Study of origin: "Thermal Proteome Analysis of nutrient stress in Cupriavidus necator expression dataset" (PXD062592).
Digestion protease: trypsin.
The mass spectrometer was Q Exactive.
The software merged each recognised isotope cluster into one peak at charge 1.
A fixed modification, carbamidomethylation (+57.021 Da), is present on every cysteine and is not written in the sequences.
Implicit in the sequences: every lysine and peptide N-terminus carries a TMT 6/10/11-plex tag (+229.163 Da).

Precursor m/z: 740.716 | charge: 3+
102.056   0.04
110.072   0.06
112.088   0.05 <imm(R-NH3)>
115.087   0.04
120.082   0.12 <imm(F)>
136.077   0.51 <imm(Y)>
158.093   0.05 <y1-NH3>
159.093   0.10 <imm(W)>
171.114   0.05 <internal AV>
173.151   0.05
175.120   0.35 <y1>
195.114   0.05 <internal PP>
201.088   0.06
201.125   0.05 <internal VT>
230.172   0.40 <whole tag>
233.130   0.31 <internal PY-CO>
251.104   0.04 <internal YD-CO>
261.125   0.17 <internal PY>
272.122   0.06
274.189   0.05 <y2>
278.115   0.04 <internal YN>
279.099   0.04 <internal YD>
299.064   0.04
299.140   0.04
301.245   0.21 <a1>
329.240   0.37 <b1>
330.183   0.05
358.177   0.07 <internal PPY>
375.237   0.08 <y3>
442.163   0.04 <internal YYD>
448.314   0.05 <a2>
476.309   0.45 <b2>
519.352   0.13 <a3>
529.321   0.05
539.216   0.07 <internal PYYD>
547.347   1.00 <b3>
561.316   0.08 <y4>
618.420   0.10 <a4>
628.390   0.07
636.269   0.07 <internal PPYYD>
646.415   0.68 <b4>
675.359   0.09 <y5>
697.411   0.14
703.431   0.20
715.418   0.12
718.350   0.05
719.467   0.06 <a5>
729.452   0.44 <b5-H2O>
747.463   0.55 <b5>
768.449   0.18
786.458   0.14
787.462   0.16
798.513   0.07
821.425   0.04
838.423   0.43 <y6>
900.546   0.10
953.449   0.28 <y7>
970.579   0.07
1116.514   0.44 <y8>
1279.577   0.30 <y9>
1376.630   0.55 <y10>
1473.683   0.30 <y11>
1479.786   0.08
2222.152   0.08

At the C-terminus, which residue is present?
R, that is, arginine.

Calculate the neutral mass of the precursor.
The expression (m/z − 1.00728) × 3 evaluates to 2219.126 Da.

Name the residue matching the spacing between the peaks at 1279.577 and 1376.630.
The spacing comes out at 97.053. That corresponds to proline (P), residue mass 97.053.

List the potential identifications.
VFAVTPPYYDYNWTVR 99%

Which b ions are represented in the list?
b1, b2, b3, b4 and b5.

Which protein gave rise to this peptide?
Selenate ABC transporter substrate-binding protein (E6A55_20595, A0AAE6DIA4), residues 209 to 224; the same sequence is also encoded elsewhere (other genes: 1).